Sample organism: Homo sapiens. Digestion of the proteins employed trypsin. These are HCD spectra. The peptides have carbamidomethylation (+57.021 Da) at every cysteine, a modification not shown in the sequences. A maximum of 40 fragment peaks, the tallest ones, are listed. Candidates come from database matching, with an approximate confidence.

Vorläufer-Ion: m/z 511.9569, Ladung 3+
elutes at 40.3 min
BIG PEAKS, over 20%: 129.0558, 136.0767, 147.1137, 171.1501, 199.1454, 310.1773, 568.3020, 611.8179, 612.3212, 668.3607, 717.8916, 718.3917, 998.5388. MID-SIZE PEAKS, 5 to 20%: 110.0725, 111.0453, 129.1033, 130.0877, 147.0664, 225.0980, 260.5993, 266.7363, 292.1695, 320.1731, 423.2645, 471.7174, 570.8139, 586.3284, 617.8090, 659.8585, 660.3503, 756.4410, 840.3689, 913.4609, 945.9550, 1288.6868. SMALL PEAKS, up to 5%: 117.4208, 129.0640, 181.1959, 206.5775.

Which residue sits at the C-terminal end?
K (lysine).

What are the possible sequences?
VVLSHNQGLYLYK
Match confidence: 0.99

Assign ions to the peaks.
147.1137 = y1 | 310.1773 = y2 | 423.2645 = y3 | 586.3284 = y4 | 756.4410 = y6 | 998.5388 = y8 | 568.3020 = y9^2 | 611.8179 = y10^2 | 668.3607 = y11^2 | 717.8916 = y12^2 | 199.1454 = b2 | 129.1033 = y1-18 | 130.0877 = y1-17 | 292.1695 = y2-18 | 171.1501 = a2 | 225.0980 = internal SH | 110.0725 = imm(H) | 136.0767 = imm(Y) | 612.3212 = y10^2 M+1 | 718.3917 = y12^2 M+1

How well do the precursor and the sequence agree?
The theoretical m/z is 511.9523, which gives an error of +9.0 ppm.